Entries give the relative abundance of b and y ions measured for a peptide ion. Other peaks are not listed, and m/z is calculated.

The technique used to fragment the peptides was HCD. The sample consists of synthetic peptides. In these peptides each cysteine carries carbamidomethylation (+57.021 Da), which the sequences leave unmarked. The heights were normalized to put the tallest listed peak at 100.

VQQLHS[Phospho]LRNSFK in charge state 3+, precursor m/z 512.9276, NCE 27
147.11 : 24 [y1+]
228.13 : 51 [b2+]
294.18 : 12 [y2+]
356.19 : 11 [b3+]
466.22 : 6 [y7++]
495.26 : 10 [y4+]
534.75 : 26 [y8++]
591.29 : 21 [y9++]
606.34 : 100 [b5+]
622.30 : 4 [b10++]
655.32 : 57 [y10++]
719.35 : 25 [y11++]
931.44 : 5 [y7+]

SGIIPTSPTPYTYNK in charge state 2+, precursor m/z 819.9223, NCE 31
145.06 : 2 [b2+]
147.11 : 3 [y1+]
258.14 : 96 [b3+]
261.16 : 6 [y2+]
371.23 : 9 [b4+]
424.22 : 6 [y3+]
492.25 : 4 [y8++]
525.27 : 10 [y4+]
535.76 : 3 [y9++]
634.81 : 22 [y11++]
688.33 : 2 [y5+]
691.35 : 3 [y12++]
785.38 : 49 [y6+]
886.43 : 5 [y7+]
983.48 : 35 [y8+]
1070.52 : 28 [y9+]
1171.56 : 14 [y10+]
1268.62 : 100 [y11+]
1381.70 : 4 [y12+]

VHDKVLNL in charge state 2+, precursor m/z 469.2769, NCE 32
132.10 : 21 [y1+]
237.13 : 68 [b2+]
246.14 : 27 [y2+]
346.71 : 4 [b6++]
352.16 : 15 [b3+]
359.23 : 5 [y3+]
403.73 : 4 [b7++]
419.74 : 100 [y7++]
458.30 : 2 [y4+]
480.26 : 20 [b4+]
579.32 : 25 [b5+]
586.39 : 5 [y5+]
692.41 : 25 [b6+]
701.42 : 34 [y6+]
806.45 : 6 [b7+]
838.48 : 9 [y7+]

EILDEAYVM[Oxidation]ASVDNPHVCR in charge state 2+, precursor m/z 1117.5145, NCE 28
175.12 : 9 [y1+]
243.13 : 27 [b2+]
335.15 : 68 [y2+]
356.22 : 7 [b3+]
434.22 : 27 [y3+]
471.24 : 9 [b4+]
571.28 : 9 [y4+]
600.29 : 11 [b5+]
668.33 : 100 [y5+]
671.32 : 50 [b6+]
782.37 : 98 [y6+]
817.87 : 25 [y14++]
834.39 : 41 [b7+]
882.40 : 30 [y15++]
897.40 : 61 [y7+]
933.46 : 34 [b8+]
939.91 : 25 [y16++]
996.47 : 73 [y8+]
1080.49 : 9 [b9+]
1083.50 : 70 [y9+]
1151.53 : 9 [b10+]
1154.54 : 66 [y10+]
1238.56 : 14 [b11+]
1301.57 : 93 [y11+]
1400.64 : 41 [y12+]
1563.70 : 27 [y13+]

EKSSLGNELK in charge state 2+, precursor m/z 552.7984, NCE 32
147.11 : 34 [y1+]
258.14 : 14 [b2+]
260.20 : 20 [y2+]
345.18 : 10 [b3+]
389.24 : 6 [y3+]
432.21 : 2 [b4+]
488.28 : 19 [y9++]
503.28 : 7 [y4+]
545.29 : 3 [b5+]
560.30 : 50 [y5+]
673.39 : 21 [y6+]
716.36 : 2 [b7+]
760.42 : 29 [y7+]
845.40 : 6 [b8+]
847.45 : 100 [y8+]
958.48 : 6 [b9+]
975.55 : 2 [y9+]

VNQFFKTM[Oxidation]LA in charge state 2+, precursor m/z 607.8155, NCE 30
203.14 : 42 [y2+]
214.12 : 87 [b2+]
342.18 : 77 [b3+]
350.17 : 11 [y3+]
451.22 : 22 [y4+]
489.25 : 20 [b4+]
501.26 : 7 [y8++]
506.75 : 8 [b8++]
558.28 : 7 [y9++]
563.29 : 3 [b9++]
579.32 : 59 [y5+]
636.31 : 9 [b5+]
726.39 : 100 [y6+]
865.46 : 7 [b7+]
873.45 : 95 [y7+]
1001.51 : 26 [y8+]
1012.49 : 17 [b8+]
1115.56 : 10 [y9+]

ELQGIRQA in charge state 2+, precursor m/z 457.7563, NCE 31
243.13 : 6 [b2+]
374.21 : 31 [y3+]
487.30 : 9 [y4+]
544.32 : 100 [y5+]
672.38 : 58 [y6+]
785.46 : 5 [y7+]

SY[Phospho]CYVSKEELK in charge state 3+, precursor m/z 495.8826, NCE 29
147.11 : 49 [y1+]
260.20 : 49 [y2+]
323.69 : 7 [y5++]
331.07 : 65 [b2+]
367.21 : 29 [y6++]
389.24 : 3 [y3+]
416.74 : 8 [y7++]
491.10 : 61 [b3+]
498.27 : 17 [y8++]
518.28 : 28 [y4+]
549.20 : 14 [b8++]
578.29 : 98 [y9++]
613.73 : 16 [b9++]
646.38 : 22 [y5+]
654.16 : 39 [b4+]
699.80 : 74 [y10++]
733.41 : 100 [y6+]
753.23 : 15 [b5+]
832.48 : 24 [y7+]
995.54 : 10 [y8+]
1097.40 : 4 [b8+]
1226.44 : 10 [b9+]

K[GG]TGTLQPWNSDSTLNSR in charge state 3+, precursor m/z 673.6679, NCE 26
344.19 : 10 [b2+]
372.21 : 8 [b6++]
376.19 : 7 [y3+]
420.73 : 6 [b7++]
489.28 : 10 [y4+]
502.26 : 14 [b4+]
513.77 : 7 [b8++]
570.79 : 5 [b9++]
590.33 : 8 [y5+]
614.31 : 7 [b10++]
615.35 : 25 [b5+]
638.80 : 100 [y11++]
677.36 : 25 [y6+]
743.40 : 97 [b6+]
792.38 : 26 [y7+]
840.46 : 7 [b7+]
879.42 : 53 [y8+]
993.46 : 73 [y9+]
1179.54 : 10 [y10+]
1276.59 : 21 [y11+]

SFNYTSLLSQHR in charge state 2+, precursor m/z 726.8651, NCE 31
175.12 : 21 [y1+]
235.11 : 32 [b2+]
312.18 : 14 [y2+]
349.15 : 34 [b3+]
420.74 : 2 [y7++]
440.24 : 12 [y3+]
471.26 : 5 [y8++]
512.21 : 8 [b4+]
527.27 : 54 [y4+]
552.79 : 7 [y9++]
609.81 : 13 [y10++]
613.26 : 4 [b5+]
640.35 : 51 [y5+]
683.35 : 1 [y11++]
753.44 : 33 [y6+]
813.38 : 2 [b7+]
840.47 : 91 [y7+]
941.52 : 100 [y8+]
1104.58 : 34 [y9+]
1218.62 : 26 [y10+]

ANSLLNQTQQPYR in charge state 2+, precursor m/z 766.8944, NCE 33
175.12 : 25 [y1+]
186.09 : 38 [b2+]
273.12 : 59 [b3+]
338.18 : 6 [y2+]
386.20 : 15 [b4+]
435.24 : 98 [y3+]
499.29 : 5 [b5+]
517.75 : 1 [y8++]
563.29 : 26 [y4+]
613.33 : 3 [b6+]
691.35 : 25 [y5+]
741.39 : 2 [b7+]
792.40 : 53 [y6+]
920.46 : 34 [y7+]
1034.50 : 100 [y8+]
1147.59 : 61 [y9+]
1260.67 : 8 [y10+]
1347.70 : 8 [y11+]